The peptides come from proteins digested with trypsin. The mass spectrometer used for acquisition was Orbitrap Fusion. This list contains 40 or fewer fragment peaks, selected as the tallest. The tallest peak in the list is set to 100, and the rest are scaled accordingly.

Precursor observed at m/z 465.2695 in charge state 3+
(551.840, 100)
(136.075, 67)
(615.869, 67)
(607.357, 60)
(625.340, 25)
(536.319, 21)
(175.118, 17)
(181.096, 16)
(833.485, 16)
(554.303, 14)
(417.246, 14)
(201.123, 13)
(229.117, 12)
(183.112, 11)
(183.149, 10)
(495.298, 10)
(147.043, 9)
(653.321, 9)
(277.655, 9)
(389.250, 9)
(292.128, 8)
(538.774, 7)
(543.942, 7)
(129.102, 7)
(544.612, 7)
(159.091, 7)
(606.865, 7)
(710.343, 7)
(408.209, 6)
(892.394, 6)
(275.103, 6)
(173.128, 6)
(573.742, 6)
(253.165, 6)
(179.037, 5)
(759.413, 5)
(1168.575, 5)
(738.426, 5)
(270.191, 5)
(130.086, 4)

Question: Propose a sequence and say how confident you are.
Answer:
  YQIRPTVFTLR [firm]

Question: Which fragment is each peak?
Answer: 136.075: imm. Y | 173.128: internal TV-28 | 175.118: y1 | 183.112: internal TV-18 | 201.123: internal TV | 270.191: y2-18 | 275.103: b2-17 | 292.128: b2 | 389.250: y3 | 417.246: y7^2 | 495.298: y8^2 | 536.319: y4 | 551.840: y9^2 | 606.865: y10-18^2 | 607.357: y10-17^2 | 615.869: y10^2 | 759.413: b6 | 833.485: y7
Likely interfering peptide: LDPINHDEWIAHIER [z=4] - 229.117: b2 | 554.303: y4 | 625.340: y5 | 738.426: y6 | 1168.575: y9